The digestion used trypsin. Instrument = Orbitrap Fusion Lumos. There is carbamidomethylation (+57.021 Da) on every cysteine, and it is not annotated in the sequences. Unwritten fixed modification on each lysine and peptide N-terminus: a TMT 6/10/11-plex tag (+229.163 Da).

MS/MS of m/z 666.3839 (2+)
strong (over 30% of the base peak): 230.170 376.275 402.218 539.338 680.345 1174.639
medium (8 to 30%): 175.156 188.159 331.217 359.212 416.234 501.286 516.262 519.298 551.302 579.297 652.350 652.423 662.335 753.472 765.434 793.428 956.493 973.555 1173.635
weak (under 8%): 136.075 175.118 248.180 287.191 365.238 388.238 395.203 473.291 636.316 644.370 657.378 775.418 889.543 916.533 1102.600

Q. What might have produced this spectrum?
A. EGYTIYK [99%]

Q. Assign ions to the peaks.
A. Imm-Y 136.075; tag ion 230.170; a1 331.217; b1 359.212; y1 376.275; a2 388.238; b2 416.234; y2 539.338; a3 551.302; b3 579.297; a4 652.350; y3 652.423; prec-H2O^2+ 657.378; b4-H2O 662.335; b4 680.345; y4 753.472; a5 765.434; b5-H2O 775.418; b5 793.428; y5 916.533; b6 956.493; y6 973.555

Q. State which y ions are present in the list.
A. y1, y2, y3, y4, y5 and y6.

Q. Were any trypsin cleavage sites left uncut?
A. Zero missed sites.